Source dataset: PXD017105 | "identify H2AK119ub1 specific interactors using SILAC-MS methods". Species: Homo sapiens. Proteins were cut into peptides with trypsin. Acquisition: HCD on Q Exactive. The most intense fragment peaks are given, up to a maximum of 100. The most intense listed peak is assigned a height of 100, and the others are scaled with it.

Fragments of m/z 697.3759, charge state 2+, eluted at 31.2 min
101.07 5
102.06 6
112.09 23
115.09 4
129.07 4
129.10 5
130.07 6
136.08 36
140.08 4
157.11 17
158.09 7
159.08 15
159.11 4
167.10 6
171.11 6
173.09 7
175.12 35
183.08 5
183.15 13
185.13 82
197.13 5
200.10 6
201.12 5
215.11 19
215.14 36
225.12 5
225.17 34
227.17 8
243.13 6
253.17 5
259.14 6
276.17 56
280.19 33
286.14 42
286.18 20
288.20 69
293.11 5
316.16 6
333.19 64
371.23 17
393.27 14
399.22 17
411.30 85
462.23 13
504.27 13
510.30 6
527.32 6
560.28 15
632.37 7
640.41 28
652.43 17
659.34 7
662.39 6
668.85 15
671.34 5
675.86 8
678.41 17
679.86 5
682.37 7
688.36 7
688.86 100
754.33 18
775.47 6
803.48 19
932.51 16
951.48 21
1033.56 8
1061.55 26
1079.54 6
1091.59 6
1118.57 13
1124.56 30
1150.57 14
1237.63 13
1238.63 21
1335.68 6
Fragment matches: 175.12 (y1) | 276.17 (y2) | 462.23 (y3) | 754.33 (y5) | 1124.56 (y9) | 1237.63 (y10) | 527.32 (b5) | 640.41 (b6) | 803.48 (b7) | 932.51 (b8) | 1118.57 (b9) | 157.11 (y1-H2O) | 158.09 (y1-NH3) | 259.14 (y2-NH3) | 253.17 (b2-NH3) | 510.30 (b5-NH3) | 688.36 (p-H2O²⁺) | 688.86 (p-NH3²⁺) | 371.23 (internal-ISGL) | 102.06 (immonium E) | 112.09 (immonium R-NH3) | 136.08 (immonium Y)
Candidate: RISGLIYEE[+57.0215]TR, 75%; or none of these, 25%